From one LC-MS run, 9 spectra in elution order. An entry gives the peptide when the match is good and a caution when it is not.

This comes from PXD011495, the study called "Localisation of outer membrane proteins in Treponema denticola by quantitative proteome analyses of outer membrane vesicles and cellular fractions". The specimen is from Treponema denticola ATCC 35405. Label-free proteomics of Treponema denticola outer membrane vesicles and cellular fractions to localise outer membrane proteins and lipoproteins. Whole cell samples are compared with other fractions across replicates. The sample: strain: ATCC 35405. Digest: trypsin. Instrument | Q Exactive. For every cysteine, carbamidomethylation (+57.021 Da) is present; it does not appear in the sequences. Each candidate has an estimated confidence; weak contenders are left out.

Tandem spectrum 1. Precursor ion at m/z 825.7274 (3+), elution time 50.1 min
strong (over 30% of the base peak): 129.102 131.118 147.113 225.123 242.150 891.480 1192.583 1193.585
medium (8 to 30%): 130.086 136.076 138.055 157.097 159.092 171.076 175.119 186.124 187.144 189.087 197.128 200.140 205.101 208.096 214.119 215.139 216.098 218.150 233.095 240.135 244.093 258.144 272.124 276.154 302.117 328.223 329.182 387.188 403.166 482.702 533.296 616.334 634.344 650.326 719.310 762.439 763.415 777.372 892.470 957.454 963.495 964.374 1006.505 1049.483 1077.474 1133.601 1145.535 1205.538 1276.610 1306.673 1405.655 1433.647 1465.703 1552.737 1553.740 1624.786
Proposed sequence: LQSTMTSTASCIWDEKTKEEK as its M+2 isotope (prob. 0.99)
Backbone bonds with an ion: 12 of 20
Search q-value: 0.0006
Peak labels:
ion	m/z
y1	147.113
y2	276.154
y4	533.296
y5	634.344
y6	762.439
y7	891.480
y8	1006.505
y9	1192.583
y11	1465.703
y12	1552.737
b2	242.150
b3	329.182
y1-H2O	129.102
y1-NH3	130.086
y2-H2O	258.144
y3-H2O	387.188
y5-H2O	616.334
b2-NH3	225.123
immonium W	159.092
y9 M+1	1193.585
y12 M+1	1553.740

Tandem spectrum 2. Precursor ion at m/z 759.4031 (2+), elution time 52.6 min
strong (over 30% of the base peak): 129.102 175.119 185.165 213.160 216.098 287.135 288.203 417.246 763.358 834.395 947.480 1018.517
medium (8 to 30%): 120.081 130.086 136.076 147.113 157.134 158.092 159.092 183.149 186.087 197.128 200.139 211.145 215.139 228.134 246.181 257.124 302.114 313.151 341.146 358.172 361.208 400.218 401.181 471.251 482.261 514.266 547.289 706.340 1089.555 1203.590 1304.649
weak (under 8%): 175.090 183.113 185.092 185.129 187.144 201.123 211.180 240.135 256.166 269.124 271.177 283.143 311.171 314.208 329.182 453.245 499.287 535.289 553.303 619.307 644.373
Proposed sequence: VLTNAAIAGSSDELR as its M+1 isotope (prob. 0.99)
Backbone bonds with an ion: 12 of 14
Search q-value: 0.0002
Peak labels:
ion	m/z
y1	175.119
y2	288.203
y3	417.246
y5	619.307
y6	706.340
y7	763.358
y8	834.395
y9	947.480
y10	1018.517
y11	1089.555
y12	1203.590
y13	1304.649
b2	213.160
b3	314.208
b5	499.287
y1-NH3	158.092
y2-NH3	271.177
y3-NH3	400.218
y4-H2O	514.266
b5-NH3	482.261
b6-NH3	553.303
a2	185.165
internal-AI-CO	157.134
internal-AI	185.129
internal-NA	186.087
internal-LT-CO	187.144
internal-LT-H2O	197.128
internal-LT	215.139
internal-TN	216.098
internal-AAI	256.166
internal-NAA	257.124
internal-TNA-H2O	269.124
internal-TNA	287.135
internal-LTN-H2O	311.171
internal-LTN	329.182
internal-TNAA	358.172

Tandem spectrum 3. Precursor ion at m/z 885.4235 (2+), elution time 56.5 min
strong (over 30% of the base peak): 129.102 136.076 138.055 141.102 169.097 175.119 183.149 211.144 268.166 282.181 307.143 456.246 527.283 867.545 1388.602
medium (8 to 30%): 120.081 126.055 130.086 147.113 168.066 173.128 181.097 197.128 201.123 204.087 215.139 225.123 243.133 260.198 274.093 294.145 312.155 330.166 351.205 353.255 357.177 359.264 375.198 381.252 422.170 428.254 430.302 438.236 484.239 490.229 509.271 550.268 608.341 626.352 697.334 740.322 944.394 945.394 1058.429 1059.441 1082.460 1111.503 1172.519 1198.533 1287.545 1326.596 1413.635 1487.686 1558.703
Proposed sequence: LPAVTDIN[+0.9840]SCFKDCK as its M+1 isotope (prob. 0.90)
Backbone bonds with an ion: 12 of 14
Peak labels:
ion	m/z
y1	147.113
y2	307.143
y3	422.170
y4	550.268
y5	697.334
y7	944.394
y8	1059.441
y9	1172.519
y10	1287.545
y11	1388.602
y13	1558.703
b2	211.144
b3	282.181
b4	381.252
y1-H2O	129.102
y1-NH3	130.086
a2	183.149
a4	353.255
internal-PAV	268.166
internal-TDI-H2O	312.155
internal-TDI	330.166
internal-PAVTD	484.239
immonium F	120.081
y7 M+1	945.394

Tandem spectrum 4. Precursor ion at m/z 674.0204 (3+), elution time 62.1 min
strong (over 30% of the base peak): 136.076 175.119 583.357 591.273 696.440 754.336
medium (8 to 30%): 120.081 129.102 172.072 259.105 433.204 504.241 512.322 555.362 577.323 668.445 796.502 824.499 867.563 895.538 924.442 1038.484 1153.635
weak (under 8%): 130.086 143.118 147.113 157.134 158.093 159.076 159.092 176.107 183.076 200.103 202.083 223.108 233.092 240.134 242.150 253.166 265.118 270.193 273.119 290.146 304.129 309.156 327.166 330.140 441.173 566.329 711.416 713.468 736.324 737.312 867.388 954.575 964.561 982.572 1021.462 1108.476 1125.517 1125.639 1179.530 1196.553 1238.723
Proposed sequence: LRELAIQASNGIYSAE[+14.0157]DR (prob. 0.90)
Backbone bonds with an ion: 15 of 17
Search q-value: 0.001
Peak labels:
ion	m/z
y1	175.119
y2	290.146
y3	433.204
y4	504.241
y5	591.273
y6	754.336
y8	924.442
y9	1038.484
y10	1125.517
y11	1196.553
b2	270.193
b4	512.322
b5	583.357
b6	696.440
b7	824.499
b8	895.538
b9	982.572
b11	1153.635
b11 2+	577.323
y1-NH3	158.093
y2-NH3	273.119
y6-H2O	736.324
y6-NH3	737.312
y9-NH3	1021.462
y11-NH3	1179.530
b2-NH3	253.166
b5-NH3	566.329
b9-H2O	964.561
a5	555.362
a6	668.445
a7	796.502
a9	954.575
a11	1125.639
internal-AS	159.076
internal-NG	172.072
internal-QA	200.103
internal-SN	202.083
internal-IQ	242.150
internal-SNG	259.105
internal-ASNG	330.140
immonium Y	136.076

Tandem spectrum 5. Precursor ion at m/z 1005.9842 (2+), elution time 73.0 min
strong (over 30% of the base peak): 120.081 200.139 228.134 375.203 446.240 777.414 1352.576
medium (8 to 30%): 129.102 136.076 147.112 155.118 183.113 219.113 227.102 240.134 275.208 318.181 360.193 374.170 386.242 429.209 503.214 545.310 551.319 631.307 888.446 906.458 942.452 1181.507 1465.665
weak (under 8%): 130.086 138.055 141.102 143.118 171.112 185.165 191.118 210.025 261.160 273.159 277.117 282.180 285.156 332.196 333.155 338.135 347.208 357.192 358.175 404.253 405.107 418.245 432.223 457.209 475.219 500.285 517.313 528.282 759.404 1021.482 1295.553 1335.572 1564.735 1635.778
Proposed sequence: NIFAVLGNCDEPEFEKK as its M+1 isotope (prob. 0.99)
Backbone bonds with an ion: 14 of 16
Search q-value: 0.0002
Peak labels:
ion	m/z
y1	147.112
y2	275.208
y3	404.253
y4	551.319
y6	777.414
y7	906.458
y8	1021.482
y9	1181.507
y10	1295.553
y11	1352.576
y12	1465.665
y13	1564.735
y14	1635.778
b2	228.134
b3	375.203
b4	446.240
b5	545.310
y1-H2O	129.102
y1-NH3	130.086
y3-H2O	386.242
y6-H2O	759.404
y7-H2O	888.446
b3-H2O	357.192
b3-NH3	358.175
b4-NH3	429.209
b5-NH3	528.282
a2	200.139
a3	347.208
a4	418.245
a5	517.313
internal-AV-CO	143.118
internal-AV	171.112
internal-FA-CO	191.118
internal-FA	219.113
internal-EP	227.102
internal-IF	261.160
internal-EF	277.117
internal-LGN	285.156
internal-FAV	318.181
internal-IFA	332.196
internal-PEF	374.170
internal-CDE	405.107
internal-EPEF	503.214
internal-PEFEK	631.307
immonium F	120.081

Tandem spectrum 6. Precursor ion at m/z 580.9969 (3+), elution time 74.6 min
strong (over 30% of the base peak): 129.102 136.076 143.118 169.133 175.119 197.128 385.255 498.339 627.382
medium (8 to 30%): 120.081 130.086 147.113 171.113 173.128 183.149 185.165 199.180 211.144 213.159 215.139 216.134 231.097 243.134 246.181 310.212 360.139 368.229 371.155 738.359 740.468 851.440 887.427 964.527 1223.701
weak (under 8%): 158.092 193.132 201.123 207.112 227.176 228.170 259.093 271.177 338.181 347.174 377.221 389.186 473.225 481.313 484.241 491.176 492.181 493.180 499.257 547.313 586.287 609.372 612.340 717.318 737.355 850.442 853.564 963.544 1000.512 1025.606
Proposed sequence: GLMSKPTGDIIELPIR as its M+1 isotope (prob. 0.99)
Backbone bonds with an ion: 10 of 15
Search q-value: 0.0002
Peak labels:
ion	m/z
y1	175.119
y3	385.255
y3 2+	193.132
y4	498.339
y5	627.382
y6	740.468
y9	1025.606
y11	1223.701
b2	171.113
b4	389.186
b9	887.427
b10	1000.512
y1-NH3	158.092
y2-NH3	271.177
y3-NH3	368.229
y4-NH3	481.313
y5-H2O	609.372
a2	143.118
internal-MSK	347.174
internal-PTGD	371.155
internal-PTGDI	484.241

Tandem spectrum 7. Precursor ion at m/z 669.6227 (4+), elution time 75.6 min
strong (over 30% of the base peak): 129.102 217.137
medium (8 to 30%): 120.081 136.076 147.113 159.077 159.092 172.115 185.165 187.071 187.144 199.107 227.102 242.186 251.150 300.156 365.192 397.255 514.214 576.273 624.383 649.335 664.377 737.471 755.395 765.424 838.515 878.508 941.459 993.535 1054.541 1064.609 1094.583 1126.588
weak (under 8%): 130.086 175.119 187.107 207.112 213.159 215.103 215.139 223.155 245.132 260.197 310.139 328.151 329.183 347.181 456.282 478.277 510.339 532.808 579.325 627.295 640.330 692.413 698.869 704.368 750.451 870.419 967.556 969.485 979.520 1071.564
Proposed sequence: DALKPDSVDLKDVITPETINLHLK as its M+1 isotope (prob. 0.99)
Backbone bonds with an ion: 16 of 23
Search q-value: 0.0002
Peak labels:
ion	m/z
y1	147.113
y2	260.197
y3	397.255
y4	510.339
y5	624.383
y6	737.471
y7	838.515
y8	967.556
y9	1064.609
y9 2+	532.808
b2	187.071
b3	300.156
b6	640.330
b9	941.459
b10	1054.541
b12 2+	649.335
b13 2+	698.869
y1-H2O	129.102
y1-NH3	130.086
y2-H2O	242.186
a2	159.077
internal-TPE-H2O	310.139
internal-TPE	328.151
internal-TIN	329.183
internal-NLH	365.192
internal-VDLK	456.282
internal-INLH	478.277
internal-PDSVD	514.214
internal-PDSVDL	627.295

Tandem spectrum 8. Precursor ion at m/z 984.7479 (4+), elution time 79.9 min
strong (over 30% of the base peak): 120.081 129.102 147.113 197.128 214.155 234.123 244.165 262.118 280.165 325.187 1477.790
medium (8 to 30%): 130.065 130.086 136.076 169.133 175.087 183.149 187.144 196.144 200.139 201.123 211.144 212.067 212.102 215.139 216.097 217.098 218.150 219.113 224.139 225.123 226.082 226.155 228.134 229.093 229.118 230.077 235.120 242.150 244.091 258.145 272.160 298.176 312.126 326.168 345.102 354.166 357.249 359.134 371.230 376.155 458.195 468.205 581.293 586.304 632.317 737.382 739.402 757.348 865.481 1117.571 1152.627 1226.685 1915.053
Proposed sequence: NFNNTLDDN[+0.9840]IEVFFSIHPNILPLDSSLKENYLAK (prob. 0.40); or NFNN[+0.9840]TLDDNIEVFFSIHPNILPLDSSLKENYLAK (prob. 0.35); or NFN[+0.9840]NTLDDNIEVFFSIHPNILPLDSSLKENYLAK (prob. 0.05)
Peak labels (first sequence):
ion	m/z
y1	147.113
y2	218.150
y6	737.382
y7	865.481
y10	1152.627
y13	1477.790
y13 2+	739.402
y17	1915.053
b2	262.118
y1-H2O	129.102
y1-NH3	130.086
y2-H2O	200.139
y2-NH3	201.123
b3-NH3	359.134
a2	234.123
internal-PNI	325.187
internal-LKE	371.230
immonium F	120.081
immonium Y	136.076

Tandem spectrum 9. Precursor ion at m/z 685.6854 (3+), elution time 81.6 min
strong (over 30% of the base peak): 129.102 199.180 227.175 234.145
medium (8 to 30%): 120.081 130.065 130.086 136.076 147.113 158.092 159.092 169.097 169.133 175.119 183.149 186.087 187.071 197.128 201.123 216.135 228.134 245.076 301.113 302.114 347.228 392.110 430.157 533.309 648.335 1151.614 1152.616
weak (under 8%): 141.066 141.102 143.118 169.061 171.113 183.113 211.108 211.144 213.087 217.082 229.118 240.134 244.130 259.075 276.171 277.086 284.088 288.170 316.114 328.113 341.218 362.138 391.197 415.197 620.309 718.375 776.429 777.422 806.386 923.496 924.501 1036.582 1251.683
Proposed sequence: ILNADEM[+15.9949]VDLFKDWISK as its M+2 isotope (prob. 0.99)
Backbone bonds with an ion: 11 of 16
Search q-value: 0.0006
Peak labels:
ion	m/z
y1	147.113
y2	234.145
y3	347.228
y4	533.309
y5	648.335
y6	776.429
y7	923.496
y8	1036.582
y9	1151.614
b2	227.175
b3	341.218
y1-H2O	129.102
y1-NH3	130.086
y2-H2O	216.135
a2	199.180
internal-NA-CO	158.092
internal-IS-H2O	183.113
internal-NA	186.087
internal-AD	187.071
internal-IS	201.123
internal-DE-CO	217.082
internal-LN	228.134
internal-DL	229.118
internal-KD	244.130
internal-DE	245.076
internal-EM[+15.9949]-H2O	259.075
internal-FK	276.171
internal-EM[+15.9949]	277.086
internal-NAD	301.113
internal-DW	302.114
internal-ADE	316.114
internal-M[+15.9949]VD	362.138
internal-FKD	391.197
internal-DEM[+15.9949]	392.110
internal-DWI	415.197
internal-NADE	430.157
immonium F	120.081
immonium W	159.092
y7 M+1	924.501
y9 M+1	1152.616